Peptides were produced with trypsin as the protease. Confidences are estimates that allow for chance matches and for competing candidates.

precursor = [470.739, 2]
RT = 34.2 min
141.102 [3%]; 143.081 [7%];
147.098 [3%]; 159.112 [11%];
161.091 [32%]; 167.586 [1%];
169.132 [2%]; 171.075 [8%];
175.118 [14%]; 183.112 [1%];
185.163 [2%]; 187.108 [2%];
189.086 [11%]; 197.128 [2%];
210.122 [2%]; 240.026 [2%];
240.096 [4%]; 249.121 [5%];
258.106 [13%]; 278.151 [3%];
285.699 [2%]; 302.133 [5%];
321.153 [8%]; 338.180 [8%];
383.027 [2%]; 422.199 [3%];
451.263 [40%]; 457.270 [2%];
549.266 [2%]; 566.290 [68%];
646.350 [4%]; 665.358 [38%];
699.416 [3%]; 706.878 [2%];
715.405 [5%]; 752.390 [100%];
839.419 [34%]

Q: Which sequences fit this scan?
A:
#1 TSSVDLYR	firm

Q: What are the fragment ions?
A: y1 (175.118) | y2 (338.180) | y3 (451.263) | y4 (566.290) | y5 (665.358) | y6 (752.390) | y7 (839.419) | b2 (189.086) | y2-NH3 (321.153) | y4-NH3 (549.266) | b2-H2O (171.075) | b3-H2O (258.106) | a2 (161.091) | internal SV-CO (159.112) | internal SV (187.108) | internal SVD (302.133)

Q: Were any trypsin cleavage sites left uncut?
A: No missed sites.

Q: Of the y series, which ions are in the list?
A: y1, y2, y3, y4, y5, y6 and y7.